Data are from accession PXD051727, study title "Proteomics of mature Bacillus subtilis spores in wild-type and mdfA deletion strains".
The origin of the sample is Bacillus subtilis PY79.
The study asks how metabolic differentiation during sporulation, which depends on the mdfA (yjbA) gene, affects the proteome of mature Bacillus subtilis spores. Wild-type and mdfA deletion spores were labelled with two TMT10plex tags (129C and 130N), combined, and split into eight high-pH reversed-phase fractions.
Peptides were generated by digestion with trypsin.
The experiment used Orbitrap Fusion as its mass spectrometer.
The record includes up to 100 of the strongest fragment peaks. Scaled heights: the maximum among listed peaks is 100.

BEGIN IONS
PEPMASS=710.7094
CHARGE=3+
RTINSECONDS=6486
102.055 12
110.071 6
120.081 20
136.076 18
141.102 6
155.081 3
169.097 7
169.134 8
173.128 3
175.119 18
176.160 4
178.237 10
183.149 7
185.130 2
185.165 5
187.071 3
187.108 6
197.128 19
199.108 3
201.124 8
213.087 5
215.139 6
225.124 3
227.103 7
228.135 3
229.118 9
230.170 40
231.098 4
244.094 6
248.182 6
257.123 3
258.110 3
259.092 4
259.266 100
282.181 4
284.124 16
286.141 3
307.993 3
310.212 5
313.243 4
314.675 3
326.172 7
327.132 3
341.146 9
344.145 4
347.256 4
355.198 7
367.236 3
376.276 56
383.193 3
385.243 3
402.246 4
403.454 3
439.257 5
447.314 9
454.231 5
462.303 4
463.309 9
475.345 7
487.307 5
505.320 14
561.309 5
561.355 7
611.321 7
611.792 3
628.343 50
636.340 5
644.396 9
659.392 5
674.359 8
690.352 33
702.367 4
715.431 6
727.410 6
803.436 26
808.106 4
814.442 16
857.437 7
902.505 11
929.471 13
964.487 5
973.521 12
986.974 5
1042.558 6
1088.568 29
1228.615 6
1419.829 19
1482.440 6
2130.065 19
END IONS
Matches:
#1 (tmt)-SVEELVSDLDSVPENIR, probability 99%
Chemical formula: C88[13C]4H153N22[15N]O34
Calculated mass: 2129.1055 Da
Cleavages seen: 8 of 16
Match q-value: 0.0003
Observed mass: 2129.106 Da
Fragment annotation: 175.119: y1+ | 402.246: y3+ | 628.343: y5+ | 314.675: y5++ | 727.410: y6+ | 814.442: y7+ | 929.471: y8+ | 1042.558: y9+ | 674.359: b4+ | 1088.568: b8+ | 611.321: y5-NH3+ | 102.055: E immonium | 230.170: whole tag